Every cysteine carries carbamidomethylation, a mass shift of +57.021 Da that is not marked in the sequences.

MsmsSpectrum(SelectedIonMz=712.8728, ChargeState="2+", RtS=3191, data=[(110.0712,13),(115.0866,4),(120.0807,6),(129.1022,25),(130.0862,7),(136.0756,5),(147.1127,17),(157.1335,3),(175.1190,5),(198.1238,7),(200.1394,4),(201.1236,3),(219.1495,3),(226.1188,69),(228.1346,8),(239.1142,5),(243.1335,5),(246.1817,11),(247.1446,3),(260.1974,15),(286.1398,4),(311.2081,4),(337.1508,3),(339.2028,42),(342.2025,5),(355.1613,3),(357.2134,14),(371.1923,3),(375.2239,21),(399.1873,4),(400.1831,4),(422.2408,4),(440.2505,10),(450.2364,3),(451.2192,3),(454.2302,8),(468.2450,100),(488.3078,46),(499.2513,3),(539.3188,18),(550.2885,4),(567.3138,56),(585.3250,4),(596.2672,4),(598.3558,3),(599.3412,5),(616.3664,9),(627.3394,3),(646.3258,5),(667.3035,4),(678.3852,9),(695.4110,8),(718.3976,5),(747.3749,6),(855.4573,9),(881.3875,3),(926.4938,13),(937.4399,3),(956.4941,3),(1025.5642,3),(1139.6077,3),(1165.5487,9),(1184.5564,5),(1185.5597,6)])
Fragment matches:
147.1127	y1 +K
260.1974	y2 +L
375.2239	y3 +D
488.3078	y4 +I
718.3976	y6 +TE
855.4573	y7 +H
926.4938	y8 +A
1025.5642	y9 +V
1139.6077	y10 +N
286.1398	b3 +GDL
400.1831	b4 +N
499.2513	b5 +V
937.4399	b9
1165.5487	b11 +ID
129.1022	y1-H2O
130.0862	y1-NH3
357.2134	y3-H2O
599.3412	y5-H2O
342.2025	IDL internal
110.0712	immonium H
Peptide call: GDLNVAHTEIDLK
ID confidence: very high, 99%
Molecular formula: C61H101N17O22; Backbone bonds with an ion: 9 of 12; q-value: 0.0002

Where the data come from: Proteolytic enzyme: trypsin. Instrument: Orbitrap Exploris 480, HCD.